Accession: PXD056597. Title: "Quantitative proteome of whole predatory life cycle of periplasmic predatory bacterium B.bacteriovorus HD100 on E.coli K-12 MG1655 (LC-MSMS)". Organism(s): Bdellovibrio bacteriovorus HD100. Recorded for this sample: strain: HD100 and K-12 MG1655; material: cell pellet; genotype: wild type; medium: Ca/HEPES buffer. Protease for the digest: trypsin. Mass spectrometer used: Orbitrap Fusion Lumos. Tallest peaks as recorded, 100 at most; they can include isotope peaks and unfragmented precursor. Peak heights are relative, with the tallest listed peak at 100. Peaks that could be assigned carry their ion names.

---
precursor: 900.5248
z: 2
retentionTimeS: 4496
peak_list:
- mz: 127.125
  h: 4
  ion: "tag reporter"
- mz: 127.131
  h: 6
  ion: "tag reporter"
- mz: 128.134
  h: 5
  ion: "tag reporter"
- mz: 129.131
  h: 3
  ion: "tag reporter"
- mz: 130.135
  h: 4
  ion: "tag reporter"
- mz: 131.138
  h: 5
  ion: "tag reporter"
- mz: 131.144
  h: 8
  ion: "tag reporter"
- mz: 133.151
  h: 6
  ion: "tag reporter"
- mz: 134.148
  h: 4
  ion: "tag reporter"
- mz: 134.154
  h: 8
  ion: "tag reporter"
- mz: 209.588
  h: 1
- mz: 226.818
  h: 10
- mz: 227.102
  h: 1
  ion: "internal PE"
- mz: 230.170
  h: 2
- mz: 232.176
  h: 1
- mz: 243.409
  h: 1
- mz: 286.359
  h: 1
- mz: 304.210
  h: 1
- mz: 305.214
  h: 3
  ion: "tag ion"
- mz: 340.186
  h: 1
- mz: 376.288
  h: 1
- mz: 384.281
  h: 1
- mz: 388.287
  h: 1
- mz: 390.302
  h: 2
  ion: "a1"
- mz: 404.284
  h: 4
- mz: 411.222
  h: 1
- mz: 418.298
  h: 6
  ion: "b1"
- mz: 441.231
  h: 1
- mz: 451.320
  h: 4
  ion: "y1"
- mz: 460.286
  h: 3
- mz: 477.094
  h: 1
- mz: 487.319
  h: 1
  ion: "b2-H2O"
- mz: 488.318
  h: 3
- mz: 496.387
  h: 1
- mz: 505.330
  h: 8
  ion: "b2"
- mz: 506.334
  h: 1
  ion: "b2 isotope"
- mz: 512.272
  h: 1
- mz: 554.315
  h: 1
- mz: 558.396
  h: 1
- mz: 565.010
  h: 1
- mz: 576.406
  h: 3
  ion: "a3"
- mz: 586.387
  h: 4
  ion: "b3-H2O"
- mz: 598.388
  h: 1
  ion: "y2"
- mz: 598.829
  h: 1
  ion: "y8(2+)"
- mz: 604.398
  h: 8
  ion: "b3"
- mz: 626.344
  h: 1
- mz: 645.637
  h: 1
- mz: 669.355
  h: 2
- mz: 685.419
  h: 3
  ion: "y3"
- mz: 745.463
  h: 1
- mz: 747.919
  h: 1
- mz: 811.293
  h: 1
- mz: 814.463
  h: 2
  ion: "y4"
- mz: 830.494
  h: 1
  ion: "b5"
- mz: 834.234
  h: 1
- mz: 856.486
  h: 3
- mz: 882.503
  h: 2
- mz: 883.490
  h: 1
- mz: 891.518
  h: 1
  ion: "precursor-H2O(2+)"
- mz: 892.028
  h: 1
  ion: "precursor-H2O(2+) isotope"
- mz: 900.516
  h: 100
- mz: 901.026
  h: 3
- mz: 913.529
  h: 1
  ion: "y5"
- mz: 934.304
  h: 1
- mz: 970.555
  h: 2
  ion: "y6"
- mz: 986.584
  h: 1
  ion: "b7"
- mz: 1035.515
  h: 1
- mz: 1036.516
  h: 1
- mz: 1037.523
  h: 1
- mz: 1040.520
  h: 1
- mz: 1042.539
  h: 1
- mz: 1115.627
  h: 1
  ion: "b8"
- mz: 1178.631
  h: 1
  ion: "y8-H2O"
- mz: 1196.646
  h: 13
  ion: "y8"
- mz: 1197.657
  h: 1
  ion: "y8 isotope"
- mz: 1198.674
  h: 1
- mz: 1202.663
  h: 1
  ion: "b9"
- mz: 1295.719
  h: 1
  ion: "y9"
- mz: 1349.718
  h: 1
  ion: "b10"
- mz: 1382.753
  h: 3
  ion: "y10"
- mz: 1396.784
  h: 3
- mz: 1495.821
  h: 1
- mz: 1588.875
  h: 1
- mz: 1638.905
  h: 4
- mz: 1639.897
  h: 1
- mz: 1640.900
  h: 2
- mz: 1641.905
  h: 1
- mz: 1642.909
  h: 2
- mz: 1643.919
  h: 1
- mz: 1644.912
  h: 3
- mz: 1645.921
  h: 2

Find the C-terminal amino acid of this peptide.
Residue: lysine (K).

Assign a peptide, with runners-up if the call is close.
(+304.21)-ISVPEGVESFK(+304.21)
Reliability: 99%

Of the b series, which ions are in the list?
b1, b2, b3, b5, b7, b8, b9 and b10.

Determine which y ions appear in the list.
y1, y2, y3, y4, y5, y6, y8, y9 and y10.

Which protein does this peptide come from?
PilZ domain-containing protein (Bd2524, Q6MK86), residues 159 to 169.